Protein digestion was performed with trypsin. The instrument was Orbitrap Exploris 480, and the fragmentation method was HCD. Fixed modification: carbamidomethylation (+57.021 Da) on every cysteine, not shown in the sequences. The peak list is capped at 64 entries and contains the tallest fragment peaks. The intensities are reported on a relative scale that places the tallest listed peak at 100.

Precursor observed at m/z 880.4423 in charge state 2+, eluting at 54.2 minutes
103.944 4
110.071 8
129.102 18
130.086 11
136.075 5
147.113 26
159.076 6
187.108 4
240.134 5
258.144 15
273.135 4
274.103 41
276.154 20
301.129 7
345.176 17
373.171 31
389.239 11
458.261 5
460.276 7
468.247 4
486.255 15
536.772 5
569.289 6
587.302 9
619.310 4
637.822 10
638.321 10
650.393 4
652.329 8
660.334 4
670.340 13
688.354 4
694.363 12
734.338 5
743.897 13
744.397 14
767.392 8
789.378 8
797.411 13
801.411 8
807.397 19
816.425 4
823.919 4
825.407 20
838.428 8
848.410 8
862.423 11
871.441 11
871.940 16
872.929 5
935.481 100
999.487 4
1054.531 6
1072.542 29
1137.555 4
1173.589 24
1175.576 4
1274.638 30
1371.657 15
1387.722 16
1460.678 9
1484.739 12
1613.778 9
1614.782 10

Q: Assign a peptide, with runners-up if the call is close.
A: SADVLTTHPAGSYALEK (99%)

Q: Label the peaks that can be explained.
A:
110.07 → Imm-H
129.10 → y1-H2O
130.09 → y1-NH3
136.08 → Imm-Y
147.11 → y1
159.08 → b2
258.14 → y2-H2O
274.10 → b3
276.15 → y2
345.18 → a4
373.17 → b4
389.24 → y3
458.26 → a5
460.28 → y4
468.25 → y9++
486.26 → b5
536.77 → y10++
587.30 → b6
637.82 → y12++
638.32 → y12++ isotope
670.34 → b7-H2O
688.35 → b7
694.36 → y13++
743.90 → y14++
744.40 → y14++ isotope
767.39 → y7
797.41 → a8
801.41 → y15++
807.40 → b16++
825.41 → b8
838.43 → y8
871.44 → precursor-H2O++
871.94 → precursor-NH3++
935.48 → y9
1054.53 → y10-H2O
1072.54 → y10
1137.56 → b12
1173.59 → y11
1274.64 → y12
1371.66 → b14
1387.72 → y13
1484.74 → b15
1613.78 → b16
1614.78 → b16 isotope